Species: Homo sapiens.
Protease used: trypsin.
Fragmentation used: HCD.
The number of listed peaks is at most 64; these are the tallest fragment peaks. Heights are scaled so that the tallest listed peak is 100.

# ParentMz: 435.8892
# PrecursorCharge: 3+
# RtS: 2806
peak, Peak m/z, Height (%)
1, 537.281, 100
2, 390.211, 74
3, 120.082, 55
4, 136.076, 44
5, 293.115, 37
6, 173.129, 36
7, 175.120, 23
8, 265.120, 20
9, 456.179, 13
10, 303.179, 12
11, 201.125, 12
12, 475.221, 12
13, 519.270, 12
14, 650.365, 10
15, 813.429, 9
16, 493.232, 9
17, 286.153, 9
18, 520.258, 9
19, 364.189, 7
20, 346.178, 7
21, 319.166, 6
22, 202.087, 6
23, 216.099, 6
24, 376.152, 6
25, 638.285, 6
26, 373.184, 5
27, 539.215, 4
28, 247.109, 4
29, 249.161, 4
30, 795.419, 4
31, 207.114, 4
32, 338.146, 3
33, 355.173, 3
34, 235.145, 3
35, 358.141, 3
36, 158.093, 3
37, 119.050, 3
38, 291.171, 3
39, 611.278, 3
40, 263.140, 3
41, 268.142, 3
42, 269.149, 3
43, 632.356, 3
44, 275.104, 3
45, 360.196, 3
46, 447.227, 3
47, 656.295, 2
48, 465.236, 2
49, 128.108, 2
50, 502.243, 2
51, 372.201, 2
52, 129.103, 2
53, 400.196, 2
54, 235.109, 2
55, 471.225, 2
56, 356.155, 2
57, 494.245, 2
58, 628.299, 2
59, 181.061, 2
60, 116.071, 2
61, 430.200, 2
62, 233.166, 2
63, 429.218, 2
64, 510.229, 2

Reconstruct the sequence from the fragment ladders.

The precursor appears at m/z 435.8892 with charge 3+; its neutral mass is 1304.646 Da.

Stepping through the y ions from the C-terminus, beginning from water plus a proton (19.018):
y1 175.120: +156.102 = R
y2 303.179: +128.059 = Q
y3 390.211: +87.032 = S
y4 537.281: +147.070 = F
y5 650.365: +113.084 = L/I
y6 813.429: +163.064 = Y
Intact peptide (MH+) less the final y ion: 492.22 = a gap, left open

b series, read from the N-terminus, starting from a proton (1.007):
b2 201.125: +200.118 = a gap consistent with L/I + S, or T + V
b3 364.189: +163.064 = Y
b4 493.232: +129.043 = E
b5 656.295: +163.063 = Y

That gives <200.118>YEYLFSQR; these steps do not settle the rest. L is written for L/I.

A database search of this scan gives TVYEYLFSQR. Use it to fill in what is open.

200.118 Da is TV, whose residues add up to 200.116.
Whole peptide: calculated 1304.640 Da, measured 1304.646.

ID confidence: 0.99
Ion assignments: y(1)+ +R = 175.12 | y(2)+ +Q = 303.18 | y(3)+ +S = 390.21 | y(4)+ +F = 537.28 | y(5)+ +L = 650.37 | y(6)+ +Y = 813.43 | b(2)+ +TV = 201.13 | b(3)+ +Y = 364.19 | b(4)+ +E = 493.23 | b(5)+ +Y = 656.30 | y(1)-NH3+ = 158.09 | y(2)-NH3+ = 286.15 | y(3)-H2O+ = 372.20 | y(3)-NH3+ = 373.18 | y(4)-H2O+ = 519.27 | y(4)-NH3+ = 520.26 | y(5)-H2O+ = 632.36 | y(6)-H2O+ = 795.42 | b(3)-H2O+ = 346.18 | b(4)-H2O+ = 475.22 | b(5)-H2O+ = 638.29 | a(2)+ = 173.13 | a(4)+ = 465.24 | a(5)+ = 628.30 | internal FS-CO = 207.11 | internal SQ = 216.10 | internal FS = 235.11 | internal VY-CO = 235.15 | internal VY = 263.14 | internal YE-CO = 265.12 | internal YE-H2O = 275.10 | internal YE = 293.12 | internal YEY = 456.18 | immonium F = 120.08 | immonium Y = 136.08